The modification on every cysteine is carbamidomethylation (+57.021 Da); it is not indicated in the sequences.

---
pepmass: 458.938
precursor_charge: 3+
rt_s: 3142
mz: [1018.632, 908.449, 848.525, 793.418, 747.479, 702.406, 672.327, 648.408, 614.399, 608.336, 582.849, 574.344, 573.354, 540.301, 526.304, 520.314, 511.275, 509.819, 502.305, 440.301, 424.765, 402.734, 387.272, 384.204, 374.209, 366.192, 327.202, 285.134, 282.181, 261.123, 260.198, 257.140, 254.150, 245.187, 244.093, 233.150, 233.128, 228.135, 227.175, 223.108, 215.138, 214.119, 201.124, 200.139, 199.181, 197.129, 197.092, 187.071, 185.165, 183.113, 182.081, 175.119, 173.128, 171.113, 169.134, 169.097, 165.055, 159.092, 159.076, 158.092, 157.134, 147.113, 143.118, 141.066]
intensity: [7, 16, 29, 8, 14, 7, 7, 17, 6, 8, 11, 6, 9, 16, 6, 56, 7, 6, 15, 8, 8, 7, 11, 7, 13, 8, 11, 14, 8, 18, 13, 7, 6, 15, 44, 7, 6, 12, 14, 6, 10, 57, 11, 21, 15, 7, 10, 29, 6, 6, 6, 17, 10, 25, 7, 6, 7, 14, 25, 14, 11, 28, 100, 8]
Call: AVDAGLTVKPYIK [99%]
Mods: none; Elemental formula: C64H107N15O18; Share of listed intensity explained: 40%; Bond coverage: 8 of 12; Protein match: Cytoplasmic aconitate hydratase (ACO1, A0A9L0STE1); Measured neutral mass: 1373.792 Da; Order not fixed by the main ion series: A1-V2, D3-A4, G5-L6, P10-Y11
Annotation:
143.118 → a2
520.314 → y4
244.093 → int DAG
848.525 → y7
147.113 → y1
171.113 → b2
648.408 → y5
502.305 → y4-H2O
747.479 → y6
374.209 → int PYI
260.198 → y2
424.765 → y7 2+
1018.632 → y9
509.819 → y9 2+

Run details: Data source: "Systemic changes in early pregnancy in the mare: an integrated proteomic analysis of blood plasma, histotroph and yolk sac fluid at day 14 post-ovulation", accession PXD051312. The origin of the sample is Equus caballus. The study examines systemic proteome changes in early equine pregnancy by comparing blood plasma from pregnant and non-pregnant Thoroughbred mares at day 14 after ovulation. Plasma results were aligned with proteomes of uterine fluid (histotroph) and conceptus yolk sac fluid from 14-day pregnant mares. Protease used: trypsin. Note that fragmentation was by HCD.